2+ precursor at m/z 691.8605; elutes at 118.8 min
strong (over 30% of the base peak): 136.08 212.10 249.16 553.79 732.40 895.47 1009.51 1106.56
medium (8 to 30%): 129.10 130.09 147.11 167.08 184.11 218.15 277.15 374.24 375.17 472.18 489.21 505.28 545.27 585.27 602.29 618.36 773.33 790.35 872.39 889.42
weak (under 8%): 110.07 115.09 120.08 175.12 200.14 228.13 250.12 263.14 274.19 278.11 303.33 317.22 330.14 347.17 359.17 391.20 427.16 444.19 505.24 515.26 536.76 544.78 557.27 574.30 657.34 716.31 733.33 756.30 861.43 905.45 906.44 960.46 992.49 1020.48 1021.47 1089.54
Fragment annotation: a2 at 249.16; immonium Y at 136.08; y10 at 1106.56; y10++ at 553.79; int. PN at 212.10; y8 at 895.47; y9 at 1009.51; y7 at 732.40; y5 at 505.28; y2 at 218.15; y4 at 374.24; y6 at 618.36; y1 at 147.11; y1-H2O at 129.10; int. PNYNL at 602.29; int. PNY at 375.17; y10-NH3++ at 545.27; int. PNYN at 489.21; b2 at 277.15; int. PN-CO at 184.11; y1-NH3 at 130.09; y9-NH3 at 992.49; int. PNYNLM at 733.33; int. NY at 278.11; y2-H2O at 200.14; y10-NH3 at 1089.54; int. NL at 228.13; int. YNL at 391.20; y3 at 317.22; int. NYNL at 505.24; int. NY-CO at 250.12; int. NLM at 359.17
Likeliest peptide: YIPNYNLMGVAK, high
Modified residues: none
Bond coverage: 10 of 11
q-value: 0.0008
Neutral mass: 1381.706 Da
Order not fixed by the main ion series: Y1-I2

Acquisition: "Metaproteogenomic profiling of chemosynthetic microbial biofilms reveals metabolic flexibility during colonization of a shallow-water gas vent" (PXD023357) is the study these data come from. The digest was prepared with trypsin.